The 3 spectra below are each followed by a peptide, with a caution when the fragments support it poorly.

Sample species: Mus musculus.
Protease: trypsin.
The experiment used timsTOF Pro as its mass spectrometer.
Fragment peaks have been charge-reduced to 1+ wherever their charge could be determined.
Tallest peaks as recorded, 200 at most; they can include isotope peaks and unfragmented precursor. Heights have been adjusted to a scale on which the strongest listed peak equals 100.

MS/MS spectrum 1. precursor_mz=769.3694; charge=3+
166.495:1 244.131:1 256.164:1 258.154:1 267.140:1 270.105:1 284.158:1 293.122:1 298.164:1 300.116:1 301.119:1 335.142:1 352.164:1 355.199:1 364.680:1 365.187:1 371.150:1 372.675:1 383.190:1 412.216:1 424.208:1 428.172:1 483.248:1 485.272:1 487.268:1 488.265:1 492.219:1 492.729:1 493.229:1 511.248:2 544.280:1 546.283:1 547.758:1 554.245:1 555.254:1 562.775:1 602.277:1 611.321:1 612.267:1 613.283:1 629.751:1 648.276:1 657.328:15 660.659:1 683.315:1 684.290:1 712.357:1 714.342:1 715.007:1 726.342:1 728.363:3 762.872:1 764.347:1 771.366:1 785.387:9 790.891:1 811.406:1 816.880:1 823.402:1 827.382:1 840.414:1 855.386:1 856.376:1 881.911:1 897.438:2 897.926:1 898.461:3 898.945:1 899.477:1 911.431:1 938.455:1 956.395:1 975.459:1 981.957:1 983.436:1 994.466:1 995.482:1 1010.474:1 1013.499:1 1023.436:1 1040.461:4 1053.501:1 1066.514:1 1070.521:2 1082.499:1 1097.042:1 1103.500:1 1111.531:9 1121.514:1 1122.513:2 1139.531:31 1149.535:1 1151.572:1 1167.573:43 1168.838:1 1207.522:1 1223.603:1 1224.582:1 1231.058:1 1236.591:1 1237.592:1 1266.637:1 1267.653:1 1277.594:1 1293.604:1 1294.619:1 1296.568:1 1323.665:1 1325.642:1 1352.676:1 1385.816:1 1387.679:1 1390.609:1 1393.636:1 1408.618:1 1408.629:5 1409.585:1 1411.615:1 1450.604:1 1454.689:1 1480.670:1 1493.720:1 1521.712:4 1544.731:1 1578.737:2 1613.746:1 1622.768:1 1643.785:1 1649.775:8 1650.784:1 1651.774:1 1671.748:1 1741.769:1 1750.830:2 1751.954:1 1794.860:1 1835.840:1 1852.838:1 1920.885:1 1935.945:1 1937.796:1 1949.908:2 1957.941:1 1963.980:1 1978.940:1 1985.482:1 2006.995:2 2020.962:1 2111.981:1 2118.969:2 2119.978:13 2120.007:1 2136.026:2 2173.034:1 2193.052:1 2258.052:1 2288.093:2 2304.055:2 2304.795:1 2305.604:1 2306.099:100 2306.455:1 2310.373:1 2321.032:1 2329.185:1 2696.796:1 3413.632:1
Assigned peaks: 1013.50 = y11; 1070.52 = y12; 1167.57 = y13; 1935.95 = y21; 2120.01 = y23; 371.15 = b4; 1053.50 = y12-NH3
Best hit: GEPSTSTPDLGPPGPPGPPGQ[Ammonia-loss]AGPR, 0.30

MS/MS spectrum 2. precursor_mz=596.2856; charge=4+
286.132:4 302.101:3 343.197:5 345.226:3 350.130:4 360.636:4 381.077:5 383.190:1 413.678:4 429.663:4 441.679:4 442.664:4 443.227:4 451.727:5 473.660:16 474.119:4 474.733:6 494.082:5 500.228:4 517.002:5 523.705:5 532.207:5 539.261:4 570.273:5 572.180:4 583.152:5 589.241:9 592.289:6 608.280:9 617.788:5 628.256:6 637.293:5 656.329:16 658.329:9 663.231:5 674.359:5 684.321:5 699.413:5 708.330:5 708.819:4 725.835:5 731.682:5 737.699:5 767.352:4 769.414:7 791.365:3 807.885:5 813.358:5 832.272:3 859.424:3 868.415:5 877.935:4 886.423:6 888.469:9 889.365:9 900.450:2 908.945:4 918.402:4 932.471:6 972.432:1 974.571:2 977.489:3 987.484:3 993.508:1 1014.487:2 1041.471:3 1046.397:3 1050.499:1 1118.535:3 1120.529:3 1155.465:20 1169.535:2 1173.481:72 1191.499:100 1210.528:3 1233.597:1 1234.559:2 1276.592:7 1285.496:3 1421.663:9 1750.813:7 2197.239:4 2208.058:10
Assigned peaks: 443.23 = y3; 656.33 = y5; 769.41 = y6; 932.47 = y7; 1118.54 = y9; 1750.81 = y15; 2208.06 = y20; 1050.50 = b11; 725.84 = b15 2+; 608.28 = y10-H2O 2+
Best hit: SSSGTLVHGHSVN[Deamidated]GEYLNVHMR, 0.75

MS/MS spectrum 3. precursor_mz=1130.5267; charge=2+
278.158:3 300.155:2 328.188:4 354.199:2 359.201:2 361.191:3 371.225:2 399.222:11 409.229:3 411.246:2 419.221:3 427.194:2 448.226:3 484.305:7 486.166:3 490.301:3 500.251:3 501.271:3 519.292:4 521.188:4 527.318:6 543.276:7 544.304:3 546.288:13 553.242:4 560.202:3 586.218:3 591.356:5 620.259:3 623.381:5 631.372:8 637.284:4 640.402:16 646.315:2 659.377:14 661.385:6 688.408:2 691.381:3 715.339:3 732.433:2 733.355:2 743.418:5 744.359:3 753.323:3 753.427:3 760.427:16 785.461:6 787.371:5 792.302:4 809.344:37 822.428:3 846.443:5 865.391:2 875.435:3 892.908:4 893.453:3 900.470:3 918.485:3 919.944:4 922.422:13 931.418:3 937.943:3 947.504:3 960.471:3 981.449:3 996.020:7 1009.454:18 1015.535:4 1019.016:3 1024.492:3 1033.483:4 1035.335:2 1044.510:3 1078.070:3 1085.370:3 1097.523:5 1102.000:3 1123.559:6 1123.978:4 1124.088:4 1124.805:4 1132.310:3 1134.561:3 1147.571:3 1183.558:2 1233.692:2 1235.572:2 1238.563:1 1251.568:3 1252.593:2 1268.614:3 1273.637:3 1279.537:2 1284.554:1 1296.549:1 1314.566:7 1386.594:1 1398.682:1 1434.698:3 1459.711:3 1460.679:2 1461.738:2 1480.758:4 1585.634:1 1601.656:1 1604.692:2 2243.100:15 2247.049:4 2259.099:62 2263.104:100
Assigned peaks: 637.28 = y5; 809.34 = y7; 922.42 = y8; 1009.45 = y9; 1314.57 = y11; 1601.66 = y14; 931.42 = y16 2+; 300.16 = b3; 399.22 = b4; 546.29 = b5; 659.38 = b6; 760.43 = b7; 875.44 = b8; 1251.57 = b11; 620.26 = y5-NH3; 792.30 = y7-NH3; 1296.55 = y11-H2O; 371.23 = a4; 328.19 = internal DIV
Best hit: ADIVFLTDASW[Dioxidation]SIGDDNFNK, 0.90
Molecular formula: C100H146N24O36; Error: +2.5 ppm